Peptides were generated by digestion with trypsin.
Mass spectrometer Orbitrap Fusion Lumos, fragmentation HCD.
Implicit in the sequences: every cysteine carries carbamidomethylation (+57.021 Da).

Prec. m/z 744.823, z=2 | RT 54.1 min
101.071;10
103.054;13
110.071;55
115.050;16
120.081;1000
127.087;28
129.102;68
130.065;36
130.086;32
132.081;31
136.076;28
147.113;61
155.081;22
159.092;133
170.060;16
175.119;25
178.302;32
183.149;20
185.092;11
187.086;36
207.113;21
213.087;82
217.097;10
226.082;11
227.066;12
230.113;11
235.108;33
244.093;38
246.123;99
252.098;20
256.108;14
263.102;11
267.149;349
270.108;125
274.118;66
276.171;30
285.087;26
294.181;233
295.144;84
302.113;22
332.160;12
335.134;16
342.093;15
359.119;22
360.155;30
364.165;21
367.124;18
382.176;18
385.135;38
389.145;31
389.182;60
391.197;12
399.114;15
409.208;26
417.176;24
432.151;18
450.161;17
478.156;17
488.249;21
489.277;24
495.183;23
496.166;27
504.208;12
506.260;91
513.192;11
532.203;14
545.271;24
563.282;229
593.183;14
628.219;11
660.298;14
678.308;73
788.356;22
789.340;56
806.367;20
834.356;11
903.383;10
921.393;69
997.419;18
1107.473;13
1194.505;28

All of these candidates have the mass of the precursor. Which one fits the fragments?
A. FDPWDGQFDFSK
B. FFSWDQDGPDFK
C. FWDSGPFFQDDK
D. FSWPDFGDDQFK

(B)

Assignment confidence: firm
Explained peaks:
y1+	147.113
y2+	294.181
y3+	409.208
y4+	506.260
y5+	563.282
y6+	678.308
y7+	806.367
y8+	921.393
y9+	1107.473
y10+	1194.505
b2+	295.144
b3+	382.176
y1-H2O+	129.102
y1-NH3+	130.086
y2-H2O+	276.171
y3-H2O+	391.197
y4-H2O+	488.249
y5-H2O+	545.271
y6-H2O+	660.298
y7-H2O+	788.356
y7-NH3+	789.340
y8-H2O+	903.383
b3-H2O+	364.165
a2+	267.149
internal GP-CO	127.087
internal GP	155.081
internal PD-CO	185.092
internal FS-CO	207.113
internal PD	213.087
internal FS-H2O	217.097
internal FS	235.108
internal DQ	244.093
internal SW-CO	246.123
internal SW-H2O	256.108
internal DF	263.102
internal DGP	270.108
internal SW	274.118
internal WD	302.113
internal DQD	359.119
internal PDF	360.155
internal DGPD	385.135
internal SWD	389.145
internal GPDF	417.176
imm Q	101.071
imm F	120.081
imm W	159.092